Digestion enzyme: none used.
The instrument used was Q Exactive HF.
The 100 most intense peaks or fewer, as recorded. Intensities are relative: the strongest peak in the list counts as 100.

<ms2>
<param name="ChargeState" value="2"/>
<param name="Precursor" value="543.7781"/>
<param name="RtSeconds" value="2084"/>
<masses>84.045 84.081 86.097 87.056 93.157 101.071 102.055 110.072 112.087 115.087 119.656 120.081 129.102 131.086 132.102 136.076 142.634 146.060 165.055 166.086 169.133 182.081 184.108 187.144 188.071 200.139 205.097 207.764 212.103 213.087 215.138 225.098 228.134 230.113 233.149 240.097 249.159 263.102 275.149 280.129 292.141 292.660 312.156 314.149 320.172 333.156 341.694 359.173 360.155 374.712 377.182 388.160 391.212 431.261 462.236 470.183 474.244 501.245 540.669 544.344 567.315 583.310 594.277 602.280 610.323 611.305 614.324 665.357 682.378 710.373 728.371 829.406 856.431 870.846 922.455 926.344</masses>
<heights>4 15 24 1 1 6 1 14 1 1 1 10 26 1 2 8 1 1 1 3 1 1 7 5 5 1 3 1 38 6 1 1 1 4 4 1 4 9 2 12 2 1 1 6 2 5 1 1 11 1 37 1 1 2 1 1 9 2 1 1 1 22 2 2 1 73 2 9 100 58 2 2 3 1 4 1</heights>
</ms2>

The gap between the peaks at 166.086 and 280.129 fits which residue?
The residue mass of asparagine (N) is 114.043, which matches the gap of 114.043.

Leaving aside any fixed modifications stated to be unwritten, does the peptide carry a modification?
No modification to report.

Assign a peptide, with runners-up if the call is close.
RYPGHVPNF (confidence 99%)

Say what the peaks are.
166.086: y1 | 280.129: y2 | 377.182: y3 | 320.172: b2 | 474.244: b4 | 611.305: b5 | 710.373: b6 | 263.102: y2-NH3 | 359.173: y3-H2O | 360.155: y3-NH3 | 594.277: b5-NH3 | 583.310: a5 | 682.378: a6 | 184.108: int PN-CO | 212.103: int PN | 292.141: int PGH | 391.212: int PGHV | 87.056: immonium N | 110.072: immonium H | 112.087: immonium R-NH3 | 120.081: immonium F | 136.076: immonium Y

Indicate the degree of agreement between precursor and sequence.
The deviation from the calculated m/z of 543.7776 is +0.9 ppm.

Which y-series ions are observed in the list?
y1, y2 and y3.